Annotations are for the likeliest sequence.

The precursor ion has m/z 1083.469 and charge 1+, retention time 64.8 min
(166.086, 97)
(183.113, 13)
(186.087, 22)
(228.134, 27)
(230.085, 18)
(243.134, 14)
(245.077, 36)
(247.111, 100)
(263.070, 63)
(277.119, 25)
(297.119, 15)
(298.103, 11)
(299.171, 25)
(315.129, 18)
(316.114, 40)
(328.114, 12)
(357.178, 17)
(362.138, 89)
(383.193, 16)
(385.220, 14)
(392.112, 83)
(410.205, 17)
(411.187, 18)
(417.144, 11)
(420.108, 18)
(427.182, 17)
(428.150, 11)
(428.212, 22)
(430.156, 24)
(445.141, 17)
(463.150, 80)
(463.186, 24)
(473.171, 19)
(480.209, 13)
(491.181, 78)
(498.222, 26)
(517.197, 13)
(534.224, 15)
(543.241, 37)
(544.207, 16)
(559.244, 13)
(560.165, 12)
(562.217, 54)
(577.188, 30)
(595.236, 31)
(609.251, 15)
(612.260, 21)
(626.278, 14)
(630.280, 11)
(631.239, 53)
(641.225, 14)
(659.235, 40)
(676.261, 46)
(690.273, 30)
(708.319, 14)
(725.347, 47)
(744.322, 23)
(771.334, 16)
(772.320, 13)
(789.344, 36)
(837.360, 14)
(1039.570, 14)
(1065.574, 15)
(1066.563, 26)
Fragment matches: 166.086 [y1]; 837.360 [y7]; 247.111 [b2]; 362.138 [b3]; 491.181 [b4]; 562.217 [b5]; 676.261 [b6]; 789.344 [b7]; 277.119 [y2-H2O]; 183.113 [b2-CH4SO]; 427.182 [b4-CH4SO]; 473.171 [b4-H2O]; 498.222 [b5-CH4SO]; 544.207 [b5-H2O]; 612.260 [b6-CH4SO]; 659.235 [b6-NH3]; 725.347 [b7-CH4SO]; 771.334 [b7-H2O]; 772.320 [b7-NH3]; 463.186 [a4]; 534.224 [a5]; 297.119 [EAN-H2O internal]; 298.103 [DEA-H2O internal]; 299.171 [ANL internal]; 315.129 [EAN internal]; 316.114 [DEA internal]; 357.178 [NLE internal]; 392.112 [M[+15.9949]DE internal]; 428.212 [EANL internal]; 430.156 [DEAN internal]; 463.150 [M[+15.9949]DEA internal]
Call: VM[+15.9949]DEANLEF [99%]
Modifications: oxidation on M2 | Monoisotopic mass: 1082.4590 Da | Intensity explained: 62% | Bond coverage: 7 of 8 | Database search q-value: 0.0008 | Precursor neutral mass: 1082.462 Da

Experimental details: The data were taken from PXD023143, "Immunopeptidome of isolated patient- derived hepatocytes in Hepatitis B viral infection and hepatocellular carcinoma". The sample was taken from Homo sapiens. The sample: extract: HLA-I bound peptides (immunoprecipitation). The workflow contained no protease digestion step. The measurements used Orbitrap Fusion Lumos as the mass spectrometer and HCD for fragmentation.